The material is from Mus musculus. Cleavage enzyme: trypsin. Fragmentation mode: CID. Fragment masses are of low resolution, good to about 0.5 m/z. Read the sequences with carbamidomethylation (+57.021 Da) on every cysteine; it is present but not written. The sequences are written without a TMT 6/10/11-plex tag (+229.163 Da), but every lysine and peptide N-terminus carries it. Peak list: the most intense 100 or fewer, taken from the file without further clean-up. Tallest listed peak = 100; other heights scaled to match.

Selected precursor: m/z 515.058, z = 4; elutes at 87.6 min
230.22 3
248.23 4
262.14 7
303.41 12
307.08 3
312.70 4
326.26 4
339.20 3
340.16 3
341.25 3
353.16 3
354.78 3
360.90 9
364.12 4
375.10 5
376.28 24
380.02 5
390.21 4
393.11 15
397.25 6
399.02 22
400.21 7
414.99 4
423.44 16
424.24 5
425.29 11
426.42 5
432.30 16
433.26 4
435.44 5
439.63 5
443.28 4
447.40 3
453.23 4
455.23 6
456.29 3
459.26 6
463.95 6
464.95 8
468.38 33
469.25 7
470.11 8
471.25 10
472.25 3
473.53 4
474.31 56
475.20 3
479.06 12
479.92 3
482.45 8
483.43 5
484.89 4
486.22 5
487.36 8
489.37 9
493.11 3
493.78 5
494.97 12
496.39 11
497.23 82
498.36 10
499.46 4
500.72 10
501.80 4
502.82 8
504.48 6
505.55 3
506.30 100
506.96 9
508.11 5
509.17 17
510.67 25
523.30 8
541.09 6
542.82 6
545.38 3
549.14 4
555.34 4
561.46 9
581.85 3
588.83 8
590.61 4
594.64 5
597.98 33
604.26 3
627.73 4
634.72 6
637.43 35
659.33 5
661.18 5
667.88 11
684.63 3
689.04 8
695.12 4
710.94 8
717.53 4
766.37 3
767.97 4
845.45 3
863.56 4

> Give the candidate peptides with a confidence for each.
GVHTVKNPENFK
ID confidence: 0.98

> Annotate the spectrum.
474.31 (b9+++), 637.43 (y3+), 597.98 (b7++), 510.67 (p-H2O++++), 376.28 (y1+), 399.02 (b7+++), 432.30 (y5++), 667.88 (y7++), 489.37 (y6++), 561.46 (b11+++), 523.30 (y2+ or b3+), 588.83 (b7-H2O++), 863.56 (y5+), 766.37 (y4+)

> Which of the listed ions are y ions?
y1, y3, y4, y5, y6 and y7.

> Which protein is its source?
Lysosome-associated membrane glycoprotein 2 (Lamp2, P17047), residues 129 to 140.

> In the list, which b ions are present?
b7, b9 and b11.